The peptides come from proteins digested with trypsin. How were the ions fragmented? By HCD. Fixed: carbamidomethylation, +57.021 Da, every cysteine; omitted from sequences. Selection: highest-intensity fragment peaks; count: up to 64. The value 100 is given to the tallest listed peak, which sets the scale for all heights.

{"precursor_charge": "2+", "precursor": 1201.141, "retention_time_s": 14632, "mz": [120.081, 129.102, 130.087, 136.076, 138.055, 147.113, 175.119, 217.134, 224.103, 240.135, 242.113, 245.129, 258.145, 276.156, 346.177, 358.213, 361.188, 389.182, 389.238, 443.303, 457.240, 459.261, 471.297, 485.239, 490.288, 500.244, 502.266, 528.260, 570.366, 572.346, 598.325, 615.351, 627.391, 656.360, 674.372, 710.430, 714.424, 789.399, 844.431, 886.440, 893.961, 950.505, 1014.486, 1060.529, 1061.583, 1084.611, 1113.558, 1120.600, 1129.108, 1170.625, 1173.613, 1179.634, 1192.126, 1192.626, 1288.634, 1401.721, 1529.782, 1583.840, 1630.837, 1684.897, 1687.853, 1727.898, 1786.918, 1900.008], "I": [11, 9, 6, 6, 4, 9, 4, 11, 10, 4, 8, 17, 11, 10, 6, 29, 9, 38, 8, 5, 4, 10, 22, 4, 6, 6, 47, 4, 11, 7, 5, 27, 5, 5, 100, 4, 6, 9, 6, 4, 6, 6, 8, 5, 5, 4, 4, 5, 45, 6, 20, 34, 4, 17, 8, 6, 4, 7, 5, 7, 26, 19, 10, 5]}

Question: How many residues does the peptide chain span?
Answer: A total of 21 residues.

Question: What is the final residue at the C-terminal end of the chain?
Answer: Lysine [K].

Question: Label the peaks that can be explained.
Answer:
147.113,y1
276.156,y2
389.238,y3
490.288,y4
674.372,y6
789.399,y7
1060.529,y9
1173.613,y10
1288.634,y11
1401.721,y12
1529.782,y13
1630.837,y14
1687.853,y15
844.431,y15++
1786.918,y16
893.961,y16++
1900.008,y17
950.505,y17++
1129.108,y20++
242.113,b2
389.182,b3
502.266,b4
615.351,b5
714.424,b6
1727.898,b15
129.102,y1-H2O
130.087,y1-NH3
258.145,y2-H2O
656.360,y6-H2O
1120.600,y20-NH3++
224.103,b2-H2O
361.188,a3
1192.126,precursor-H2O++
1192.626,precursor-NH3++
217.134,internal PF-CO
245.129,internal PF
358.213,internal PFL
471.297,internal PFLL
500.244,internal DLRD
570.366,internal PFLLV
627.391,internal PFLLVG
120.081,immonium F

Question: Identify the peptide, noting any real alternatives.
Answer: [Carbamyl]-TPFLLVGTQIDLRDDPSTIEK, 99%

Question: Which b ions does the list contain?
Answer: b2, b3, b4, b5, b6 and b15.

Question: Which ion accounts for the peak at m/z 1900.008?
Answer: What appears at m/z 1900.008 is y17, namely the last 17 residues (LVGTQIDLRDDPSTIEK), charge 1+.

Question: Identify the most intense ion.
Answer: That's y6 at m/z 674.372, in other words the last 6 residues (PSTIEK), charge 1+.

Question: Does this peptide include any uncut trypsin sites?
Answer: Yes; the enzyme missed 1, after R13.